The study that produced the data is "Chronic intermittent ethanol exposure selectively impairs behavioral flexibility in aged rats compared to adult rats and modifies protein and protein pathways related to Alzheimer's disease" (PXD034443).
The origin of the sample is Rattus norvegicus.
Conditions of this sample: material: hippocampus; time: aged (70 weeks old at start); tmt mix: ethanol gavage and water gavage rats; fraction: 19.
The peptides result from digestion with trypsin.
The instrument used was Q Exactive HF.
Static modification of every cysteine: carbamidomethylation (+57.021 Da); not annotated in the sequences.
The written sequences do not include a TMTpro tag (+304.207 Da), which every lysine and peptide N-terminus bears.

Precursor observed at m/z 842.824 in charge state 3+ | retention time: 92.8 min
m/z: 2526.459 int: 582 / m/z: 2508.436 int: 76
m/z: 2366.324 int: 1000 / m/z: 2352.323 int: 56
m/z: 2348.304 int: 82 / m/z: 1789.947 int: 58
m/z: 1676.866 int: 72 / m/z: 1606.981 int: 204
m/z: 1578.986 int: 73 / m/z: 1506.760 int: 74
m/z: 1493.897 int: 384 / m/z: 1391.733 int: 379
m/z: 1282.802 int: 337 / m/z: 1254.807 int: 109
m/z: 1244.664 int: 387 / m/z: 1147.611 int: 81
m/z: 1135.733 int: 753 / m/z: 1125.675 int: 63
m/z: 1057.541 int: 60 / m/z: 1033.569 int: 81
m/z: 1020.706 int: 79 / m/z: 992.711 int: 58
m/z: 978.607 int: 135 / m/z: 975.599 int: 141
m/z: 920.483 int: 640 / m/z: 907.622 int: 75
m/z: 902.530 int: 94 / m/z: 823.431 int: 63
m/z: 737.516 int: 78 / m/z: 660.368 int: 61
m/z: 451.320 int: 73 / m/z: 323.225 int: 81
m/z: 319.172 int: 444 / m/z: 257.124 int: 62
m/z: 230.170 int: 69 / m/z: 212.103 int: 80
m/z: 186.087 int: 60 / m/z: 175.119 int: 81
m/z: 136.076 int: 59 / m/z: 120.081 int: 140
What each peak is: {"120.081": "imm(F)", "136.076": "imm(Y)", "175.119": "y1", "212.103": "internal PN", "319.172": "y3", "660.368": "y6", "737.516": "b1", "823.431": "y7", "907.622": "b3", "920.483": "y8", "992.711": "a4", "1020.706": "b4", "1033.569": "y9", "1135.733": "b5", "1147.611": "y10", "1244.664": "y11", "1254.807": "a6", "1282.802": "b6", "1391.733": "y12", "1493.897": "b8", "1506.760": "y13", "1578.986": "a9", "1606.981": "b9", "1676.866": "y15", "1789.947": "y16", "2526.459": "parent"}
Proposed peptides: {"KLGLDFPNLPYLIDGSR": "99%"}
Intensity explained: 73%; Measured neutral mass: 2525.450 Da; Specificity: one end was not made by the enzyme; Stretches of unproven order: L12-D14, G15-S16